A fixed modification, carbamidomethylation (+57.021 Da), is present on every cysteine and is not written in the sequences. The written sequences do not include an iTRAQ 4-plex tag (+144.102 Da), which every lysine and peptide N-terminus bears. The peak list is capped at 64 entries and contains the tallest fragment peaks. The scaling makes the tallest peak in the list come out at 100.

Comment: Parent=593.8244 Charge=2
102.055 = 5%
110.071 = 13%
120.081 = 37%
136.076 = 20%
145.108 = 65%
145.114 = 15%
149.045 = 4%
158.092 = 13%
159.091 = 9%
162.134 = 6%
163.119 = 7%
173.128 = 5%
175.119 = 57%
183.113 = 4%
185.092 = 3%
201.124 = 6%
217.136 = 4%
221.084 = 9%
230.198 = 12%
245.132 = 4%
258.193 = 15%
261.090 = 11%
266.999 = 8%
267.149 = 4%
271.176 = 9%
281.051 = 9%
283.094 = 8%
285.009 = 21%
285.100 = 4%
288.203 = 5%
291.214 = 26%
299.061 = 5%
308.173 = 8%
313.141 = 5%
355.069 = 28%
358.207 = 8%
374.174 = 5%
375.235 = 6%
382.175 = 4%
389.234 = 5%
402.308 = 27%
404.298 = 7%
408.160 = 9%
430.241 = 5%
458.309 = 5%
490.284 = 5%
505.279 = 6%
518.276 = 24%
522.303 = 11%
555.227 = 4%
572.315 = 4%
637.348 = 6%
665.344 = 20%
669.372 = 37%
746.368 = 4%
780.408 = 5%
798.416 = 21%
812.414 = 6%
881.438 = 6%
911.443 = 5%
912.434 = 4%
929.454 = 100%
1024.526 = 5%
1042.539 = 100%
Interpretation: IMEFFSLR - confident, 99%
PTMs: only the fixed ones; Elemental formula: C53[13C]3H87N12[15N]O13S; Theoretical neutral mass: 1185.6338 Da; Bonds covered: 7 of 7; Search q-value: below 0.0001; Protein match: 11-beta-hydroxysteroid dehydrogenase 1 (Hsd11b1, P50172); Residues: 275-282; Organism: Mus musculus; Neutral mass: 1185.634 Da; Residues the ladder does not order: none
Marked peaks:
mz,ion
102.055,imm(E)
120.081,imm(F)
145.108,whole tag
158.092,y1-NH3+
173.128,internal-SL-CO
175.119,y1+
183.113,internal-SL-H2O
201.124,internal-SL
230.198,a1+
258.193,b1+
261.090,internal-ME
271.176,y2-NH3+
288.203,y2+
358.207,y3-NH3+
375.235,y3+
382.175,internal-FFS
389.234,b2+
408.160,internal-MEF
490.284,a3+
505.279,y4-NH3+
518.276,b3+
522.303,y4+
555.227,internal-MEFF
637.348,a4+
665.344,b4+
669.372,y5+
780.408,y6-H2O+
798.416,y6+
812.414,b5+
881.438,b6-H2O+
911.443,y7-H2O+
912.434,y7-NH3+
929.454,y7+

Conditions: Derived from Mus musculus. The peptides come from proteins digested with trypsin. For these measurements the instrument was Q Exactive.